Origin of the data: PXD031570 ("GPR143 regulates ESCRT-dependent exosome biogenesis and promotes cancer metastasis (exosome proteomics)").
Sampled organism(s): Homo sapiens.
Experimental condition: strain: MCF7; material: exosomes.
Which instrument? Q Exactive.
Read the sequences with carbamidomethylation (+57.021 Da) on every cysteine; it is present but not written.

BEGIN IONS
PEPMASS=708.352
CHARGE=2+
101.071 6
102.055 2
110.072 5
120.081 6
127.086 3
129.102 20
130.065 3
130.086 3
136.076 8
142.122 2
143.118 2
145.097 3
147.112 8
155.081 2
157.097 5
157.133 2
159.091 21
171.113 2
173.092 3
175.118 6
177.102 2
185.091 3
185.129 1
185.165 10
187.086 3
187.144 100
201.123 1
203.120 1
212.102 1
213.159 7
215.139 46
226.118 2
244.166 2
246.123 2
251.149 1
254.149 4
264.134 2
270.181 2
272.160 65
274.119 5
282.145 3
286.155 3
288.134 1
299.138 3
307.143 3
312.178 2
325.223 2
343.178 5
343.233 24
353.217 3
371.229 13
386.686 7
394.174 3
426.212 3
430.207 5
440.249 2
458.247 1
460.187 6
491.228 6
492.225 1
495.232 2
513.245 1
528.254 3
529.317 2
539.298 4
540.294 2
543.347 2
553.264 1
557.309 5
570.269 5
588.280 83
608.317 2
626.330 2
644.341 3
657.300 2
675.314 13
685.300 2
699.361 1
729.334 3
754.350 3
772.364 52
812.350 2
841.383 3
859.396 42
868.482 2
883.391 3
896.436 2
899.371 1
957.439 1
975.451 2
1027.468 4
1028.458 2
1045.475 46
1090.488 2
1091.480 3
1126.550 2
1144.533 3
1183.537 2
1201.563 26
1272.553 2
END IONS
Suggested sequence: TIGVWSPSPPSCK
Probability correct: 99%
Modifications: only the fixed ones
Bond coverage: 11 of 12
What each peak is:
187.144  a2
588.280  y5
272.160  b3
772.364  y7
1045.475  y9
215.139  b2
859.396  y8
1201.563  y11
343.233  a4
159.091  imm. W
129.102  y1-H2O
675.314  y6
371.229  b4
147.112  y1
386.686  y7²⁺
491.228  y4
274.119  int. WS
343.178  int. GVW
570.269  y5-H2O
157.097  int. GV
557.309  b5
430.207  int. GVWS
539.298  b5-H2O
1027.468  y9-H2O
254.149  b3-H2O
130.086  y1-NH3
307.143  y2
754.350  y7-H2O
394.174  y3
286.155  int. VW
282.145  int. PSP
353.217  b4-H2O
185.091  int. SP
841.383  y8-H2O
644.341  b6
1028.458  y9-NH3
626.330  b6-H2O
657.300  y6-H2O
143.118  int. IG-CO
246.123  int. WS-CO
171.113  int. IG
529.317  a5
244.166  a3
540.294  b5-H2O M+1
270.181  int. IGV
264.134  int. PSP-H2O
492.225  y4 M+1